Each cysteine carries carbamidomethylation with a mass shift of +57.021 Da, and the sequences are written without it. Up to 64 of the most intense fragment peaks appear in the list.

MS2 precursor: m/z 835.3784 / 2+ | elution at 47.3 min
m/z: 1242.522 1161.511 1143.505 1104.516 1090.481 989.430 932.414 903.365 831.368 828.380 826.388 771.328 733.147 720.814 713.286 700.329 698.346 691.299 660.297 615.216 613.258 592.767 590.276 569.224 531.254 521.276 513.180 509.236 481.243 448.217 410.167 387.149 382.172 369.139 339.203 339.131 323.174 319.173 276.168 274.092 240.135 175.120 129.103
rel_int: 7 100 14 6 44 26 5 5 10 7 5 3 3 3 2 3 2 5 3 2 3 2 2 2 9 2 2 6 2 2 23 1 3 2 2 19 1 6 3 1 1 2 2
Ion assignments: [(175.120, "y_1 +R"), (319.173, "y_3 +GS"), (531.254, "y_5 +PD"), (660.297, "y_6 +E"), (831.368, "y_8 +GN"), (932.414, "y_9 +T"), (989.430, "y_10 +G"), (1090.481, "y_11 +T"), (1161.511, "y_12 +A"), (339.131, "b_4"), (410.167, "b_5 +A"), (509.236, "b_6 +V"), (1143.505, "y_12-H2O"), (382.172, "a_5"), (481.243, "a_6"), (339.203, "int. PAVA")]
Peptide call: SN(-17.03)GPAVATGTGNEPDGSR
Probability: 70%
Not ruled out: none of these (confidence 30%)

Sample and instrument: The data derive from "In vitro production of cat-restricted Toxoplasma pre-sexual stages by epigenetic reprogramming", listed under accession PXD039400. The study covers Homo sapiens and Toxoplasma gondii RH. Enzyme: trypsin. The experiment used Q Exactive HF as its mass spectrometer.